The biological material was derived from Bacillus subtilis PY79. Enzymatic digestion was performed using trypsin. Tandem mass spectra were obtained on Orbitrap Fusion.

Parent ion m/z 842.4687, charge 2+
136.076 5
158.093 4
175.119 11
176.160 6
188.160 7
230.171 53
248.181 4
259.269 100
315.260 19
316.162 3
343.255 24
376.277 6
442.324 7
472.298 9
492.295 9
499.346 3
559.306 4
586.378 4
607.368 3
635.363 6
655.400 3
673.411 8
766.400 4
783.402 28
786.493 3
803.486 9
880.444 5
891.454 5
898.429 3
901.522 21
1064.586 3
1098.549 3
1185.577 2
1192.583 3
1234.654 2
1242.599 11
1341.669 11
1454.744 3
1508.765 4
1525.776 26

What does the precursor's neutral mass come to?
First m/z − 1.00728, then × 2: 1682.923 Da.

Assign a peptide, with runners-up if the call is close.
#1 (tmt)-LVGSSIDYTSVGTR (90%)

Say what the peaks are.
175.119: y1
783.402: y7
898.429: y8
1098.549: y10
1185.577: y11
1242.599: y12
1341.669: y13
343.255: b1
442.324: b2
499.346: b3
586.378: b4
673.411: b5
786.493: b6
901.522: b7
1064.586: b8
158.093: y1-NH3
316.162: y3-NH3
655.400: b5-H2O
1234.654: b10-H2O
315.260: a1
136.076: imm Y
230.171: tag ion

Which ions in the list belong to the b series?
b1, b2, b3, b4, b5, b6, b7 and b8.

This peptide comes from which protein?
Fe(3+)-citrate-binding protein YfmC (yfmC, O34348), residues 94 to 107.

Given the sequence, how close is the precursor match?
A theoretical m/z of 842.4594 puts the error at +11.1 ppm.

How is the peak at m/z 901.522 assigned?
m/z 901.522 = b7; the first 7 residues (LVGSSID), charge 1+.